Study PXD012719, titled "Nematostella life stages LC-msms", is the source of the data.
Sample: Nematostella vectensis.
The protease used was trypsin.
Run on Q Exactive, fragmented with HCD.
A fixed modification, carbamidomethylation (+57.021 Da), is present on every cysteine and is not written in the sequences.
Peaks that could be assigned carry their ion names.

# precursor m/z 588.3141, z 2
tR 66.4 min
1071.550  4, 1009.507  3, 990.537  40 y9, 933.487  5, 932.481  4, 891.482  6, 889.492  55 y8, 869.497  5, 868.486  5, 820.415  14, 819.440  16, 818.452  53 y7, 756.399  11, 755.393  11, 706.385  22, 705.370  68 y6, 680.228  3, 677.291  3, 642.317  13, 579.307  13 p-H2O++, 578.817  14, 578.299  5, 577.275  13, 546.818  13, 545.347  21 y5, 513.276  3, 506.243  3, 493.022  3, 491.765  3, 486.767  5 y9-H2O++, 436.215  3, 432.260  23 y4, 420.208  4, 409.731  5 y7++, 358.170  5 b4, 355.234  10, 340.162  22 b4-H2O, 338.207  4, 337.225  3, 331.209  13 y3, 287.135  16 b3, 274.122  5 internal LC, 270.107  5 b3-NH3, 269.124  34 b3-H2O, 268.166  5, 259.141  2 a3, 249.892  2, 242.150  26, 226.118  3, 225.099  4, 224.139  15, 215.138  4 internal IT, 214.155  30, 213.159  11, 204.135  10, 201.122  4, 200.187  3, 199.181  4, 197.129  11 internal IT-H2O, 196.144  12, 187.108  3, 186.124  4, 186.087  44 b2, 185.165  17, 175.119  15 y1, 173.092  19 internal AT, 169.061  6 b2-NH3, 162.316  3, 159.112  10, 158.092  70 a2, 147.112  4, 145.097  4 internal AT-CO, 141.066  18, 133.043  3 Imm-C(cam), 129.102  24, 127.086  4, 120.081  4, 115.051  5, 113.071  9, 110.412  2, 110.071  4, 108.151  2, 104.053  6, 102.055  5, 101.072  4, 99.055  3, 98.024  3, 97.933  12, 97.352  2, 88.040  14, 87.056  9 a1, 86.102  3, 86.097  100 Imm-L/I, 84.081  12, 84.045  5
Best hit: NATALCITGVR 99%
Modifications: only the fixed ones | Chemical formula: C48H86N16O16S | Calculated mass: 1174.6128 Da | Explained intensity: 56% | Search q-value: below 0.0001 | Protein's organism: Nematostella vectensis | Neutral mass: 1174.614 Da | Order not fixed by the main ion series: N1-A2, G9-V10